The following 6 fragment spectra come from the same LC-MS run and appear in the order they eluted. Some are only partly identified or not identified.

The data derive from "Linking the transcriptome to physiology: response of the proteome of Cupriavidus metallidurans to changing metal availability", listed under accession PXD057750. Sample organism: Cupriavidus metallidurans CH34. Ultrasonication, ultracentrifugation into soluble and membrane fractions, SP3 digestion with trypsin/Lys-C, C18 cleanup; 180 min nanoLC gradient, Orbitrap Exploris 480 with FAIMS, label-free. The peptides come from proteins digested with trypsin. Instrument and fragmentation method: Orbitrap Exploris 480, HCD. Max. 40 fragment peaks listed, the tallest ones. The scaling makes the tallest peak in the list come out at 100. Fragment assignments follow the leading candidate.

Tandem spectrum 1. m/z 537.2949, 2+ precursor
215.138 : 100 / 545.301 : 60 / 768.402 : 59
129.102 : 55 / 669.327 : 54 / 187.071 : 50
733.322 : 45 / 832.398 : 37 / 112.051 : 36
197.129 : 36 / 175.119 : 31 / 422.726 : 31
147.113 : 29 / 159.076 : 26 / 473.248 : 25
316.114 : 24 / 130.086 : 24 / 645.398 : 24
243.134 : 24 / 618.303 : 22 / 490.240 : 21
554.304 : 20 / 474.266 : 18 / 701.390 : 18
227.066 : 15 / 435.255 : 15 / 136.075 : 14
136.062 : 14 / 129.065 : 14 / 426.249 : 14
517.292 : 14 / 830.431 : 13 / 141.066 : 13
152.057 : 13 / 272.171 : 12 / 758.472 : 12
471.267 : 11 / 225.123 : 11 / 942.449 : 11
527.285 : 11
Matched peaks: 147.113 is y1 +K; 517.292 is y5; 645.398 is y6 +K; 758.472 is y7 +I; 187.071 is b2 +GE; 316.114 is b3 +E; 129.102 is y1-H2O; 130.086 is y1-NH3; 435.255 is y8-H2O^2; 159.076 is a2
Top candidate: GEEIKVEAAK (confidence 99%)
PTMs: none; Calculated mass: 1072.5764 Da; Precursor neutral mass: 1072.575 Da; Cleavage: one end was not made by the enzyme

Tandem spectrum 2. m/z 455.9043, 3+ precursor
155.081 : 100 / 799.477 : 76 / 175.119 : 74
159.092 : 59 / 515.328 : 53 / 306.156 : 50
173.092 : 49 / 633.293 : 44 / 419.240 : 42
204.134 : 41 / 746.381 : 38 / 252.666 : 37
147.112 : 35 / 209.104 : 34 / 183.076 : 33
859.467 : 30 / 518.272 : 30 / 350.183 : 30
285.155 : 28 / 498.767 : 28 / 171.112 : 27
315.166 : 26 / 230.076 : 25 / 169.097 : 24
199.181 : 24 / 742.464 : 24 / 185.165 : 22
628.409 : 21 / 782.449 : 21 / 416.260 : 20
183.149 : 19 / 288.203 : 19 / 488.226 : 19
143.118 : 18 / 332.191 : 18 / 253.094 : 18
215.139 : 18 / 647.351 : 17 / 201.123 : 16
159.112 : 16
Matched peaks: 147.112 is y1 +K; 204.134 is y2 +G; 332.191 is y3 +Q; 518.272 is y4 +W; 633.293 is y5 +D; 746.381 is y6 +I; 859.467 is y7 +L; 498.767 is y8^2 +H; 315.166 is y3-NH3; 183.076 is b2-H2O; 488.226 is b5-H2O; 173.092 is a2; 306.156 is internal PAH; 419.240 is internal PAHL; 647.351 is internal PAHLID; 159.092 is imm W
Top candidate: EAPAHLIDWQGK with an M+1 precursor (confidence 99%)
PTMs: none; Calculated mass: 1363.6884 Da; Precursor neutral mass: 1364.691 Da (M+1 peak)

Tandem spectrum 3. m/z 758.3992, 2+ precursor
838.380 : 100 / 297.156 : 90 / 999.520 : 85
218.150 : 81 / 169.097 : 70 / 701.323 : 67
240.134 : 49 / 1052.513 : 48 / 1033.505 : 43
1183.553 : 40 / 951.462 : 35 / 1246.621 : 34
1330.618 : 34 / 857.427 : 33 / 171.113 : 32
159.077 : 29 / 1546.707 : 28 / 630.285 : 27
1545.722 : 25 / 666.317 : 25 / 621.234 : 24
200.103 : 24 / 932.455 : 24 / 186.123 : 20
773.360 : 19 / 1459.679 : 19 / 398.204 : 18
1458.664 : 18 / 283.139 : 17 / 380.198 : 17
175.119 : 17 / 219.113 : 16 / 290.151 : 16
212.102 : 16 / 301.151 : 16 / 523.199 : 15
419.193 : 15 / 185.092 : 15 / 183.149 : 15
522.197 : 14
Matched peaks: 175.119 is y1 +R; 932.455 is y9; 1033.505 is y10 +T; 1246.621 is y13 +GGV; 171.113 is b2 +VA; 857.427 is y8-H2O
Top candidate: VAVGGVTGW[Oxidation]AGGELAR (confidence 35%)
Precursor neutral mass: 1514.784 Da

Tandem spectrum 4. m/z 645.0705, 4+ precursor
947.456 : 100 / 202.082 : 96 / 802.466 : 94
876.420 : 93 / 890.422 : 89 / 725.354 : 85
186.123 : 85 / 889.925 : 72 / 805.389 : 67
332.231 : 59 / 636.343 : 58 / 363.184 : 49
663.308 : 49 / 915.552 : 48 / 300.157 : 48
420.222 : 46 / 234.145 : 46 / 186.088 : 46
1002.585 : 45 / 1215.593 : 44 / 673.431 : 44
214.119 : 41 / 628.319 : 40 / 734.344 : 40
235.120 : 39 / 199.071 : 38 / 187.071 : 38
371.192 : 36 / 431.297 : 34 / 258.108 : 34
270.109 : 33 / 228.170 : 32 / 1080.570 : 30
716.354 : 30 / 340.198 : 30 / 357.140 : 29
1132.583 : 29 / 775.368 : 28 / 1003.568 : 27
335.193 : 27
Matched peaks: 234.145 is y2 +SK; 420.222 is y3 +W; 663.308 is y6 +GAD; 734.344 is y7 +A; 805.389 is y8 +A; 876.420 is y9 +A; 947.456 is y10 +A; 1132.583 is y11 +K[Carbamidomethyl]; 889.925 is y17^2; 202.082 is b2 +NS; 214.119 is internal AAA; 258.108 is internal AGE; 300.157 is internal GEI; 371.192 is internal AGEI; 890.422 is y17^2 M+1
Top candidate: NSAGEIVKPSDEAFK[Carbamidomethyl]AAAAGADWSK (confidence 35%)
Precursor neutral mass: 2576.253 Da

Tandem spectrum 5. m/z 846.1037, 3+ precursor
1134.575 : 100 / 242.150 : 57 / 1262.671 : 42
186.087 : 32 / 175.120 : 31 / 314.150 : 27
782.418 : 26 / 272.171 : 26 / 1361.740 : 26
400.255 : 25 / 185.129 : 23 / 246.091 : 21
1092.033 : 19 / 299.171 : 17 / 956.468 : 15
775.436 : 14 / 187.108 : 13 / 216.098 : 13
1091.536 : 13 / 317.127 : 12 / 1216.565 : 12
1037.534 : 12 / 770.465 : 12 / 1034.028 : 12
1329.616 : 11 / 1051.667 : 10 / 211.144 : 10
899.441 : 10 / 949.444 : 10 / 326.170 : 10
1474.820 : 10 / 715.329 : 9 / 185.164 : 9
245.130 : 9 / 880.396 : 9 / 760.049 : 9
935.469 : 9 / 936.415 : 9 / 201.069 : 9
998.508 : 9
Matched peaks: 175.120 is y1 +R; 775.436 is y7; 1037.534 is y9 +FD; 1134.575 is y10 +P; 1262.671 is y11 +K; 1361.740 is y12 +V; 1474.820 is y13 +L; 998.508 is y18^2; 1034.028 is y19^2 +A; 1091.536 is y20^2 +N[Deamidated]; 185.129 is b2 +IA; 242.150 is b3 +G; 245.130 is internal PF; 1092.033 is y20^2 M+1
Top candidate: IAGLN[Deamidated]AGADDYLVKPFDLSELSAR (confidence 90%)
PTMs: deamidation on N5; Calculated mass: 2535.2857 Da; Precursor neutral mass: 2535.289 Da

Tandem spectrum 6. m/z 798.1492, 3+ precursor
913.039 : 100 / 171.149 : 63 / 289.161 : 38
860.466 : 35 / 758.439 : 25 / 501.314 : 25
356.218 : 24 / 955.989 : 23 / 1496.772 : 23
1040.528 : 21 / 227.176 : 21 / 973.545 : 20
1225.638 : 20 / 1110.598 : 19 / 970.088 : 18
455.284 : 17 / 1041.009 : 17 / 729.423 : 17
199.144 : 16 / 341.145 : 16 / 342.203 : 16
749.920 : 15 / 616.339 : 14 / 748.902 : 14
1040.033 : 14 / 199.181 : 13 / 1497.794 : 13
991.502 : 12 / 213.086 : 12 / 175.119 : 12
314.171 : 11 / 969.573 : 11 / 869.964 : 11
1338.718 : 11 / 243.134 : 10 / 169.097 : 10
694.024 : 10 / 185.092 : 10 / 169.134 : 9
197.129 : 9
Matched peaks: 175.119 is y1 +R; 289.161 is y3 +GG; 758.439 is y14^2; 913.039 is y17^2 +PVL; 969.573 is y18^2 +L; 227.176 is b2 +IL; 356.218 is b3 +E; 455.284 is b4 +V; 749.920 is y14-NH3^2; 199.181 is a2; 342.203 is internal LEV
Top candidate: ILEVLPVLPPELRPLVPLDGGR (confidence 90%)
PTMs: none; Calculated mass: 2391.4254 Da; Precursor neutral mass: 2391.426 Da; Cleavage: one end was not made by the enzyme